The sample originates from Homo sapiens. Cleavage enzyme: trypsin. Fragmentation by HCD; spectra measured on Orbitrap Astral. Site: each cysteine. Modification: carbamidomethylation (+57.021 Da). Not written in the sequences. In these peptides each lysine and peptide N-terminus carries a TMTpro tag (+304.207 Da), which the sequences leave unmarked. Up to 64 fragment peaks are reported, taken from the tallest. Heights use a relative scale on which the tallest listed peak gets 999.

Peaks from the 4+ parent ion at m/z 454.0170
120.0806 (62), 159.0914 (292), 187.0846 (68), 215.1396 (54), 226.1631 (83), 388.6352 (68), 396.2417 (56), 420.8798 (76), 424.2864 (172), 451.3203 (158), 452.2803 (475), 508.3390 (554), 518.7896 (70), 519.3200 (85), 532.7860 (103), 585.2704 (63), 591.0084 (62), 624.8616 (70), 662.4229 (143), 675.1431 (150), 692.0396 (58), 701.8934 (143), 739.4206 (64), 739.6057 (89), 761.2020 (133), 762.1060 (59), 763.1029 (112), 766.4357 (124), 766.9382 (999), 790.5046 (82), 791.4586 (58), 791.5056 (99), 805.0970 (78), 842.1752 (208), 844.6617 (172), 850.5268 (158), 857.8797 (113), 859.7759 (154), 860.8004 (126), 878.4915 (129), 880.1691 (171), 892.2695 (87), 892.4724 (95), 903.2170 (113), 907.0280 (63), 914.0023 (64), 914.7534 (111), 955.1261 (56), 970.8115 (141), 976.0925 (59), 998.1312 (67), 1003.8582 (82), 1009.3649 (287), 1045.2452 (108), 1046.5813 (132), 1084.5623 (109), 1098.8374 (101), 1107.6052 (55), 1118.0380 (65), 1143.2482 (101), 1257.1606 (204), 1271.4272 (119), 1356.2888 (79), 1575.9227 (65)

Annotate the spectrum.
imm. F at 120.0806, imm. W at 159.0914, y1^2 at 226.1631, a1 at 424.2864, y1 at 451.3203, b1 at 452.2803, y2 at 508.3390, b3 at 662.4229, b4 at 791.4586, b5 at 878.4915, p^2 at 907.0280

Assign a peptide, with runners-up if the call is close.
FPLESWQIGK
Chance of being right: 99%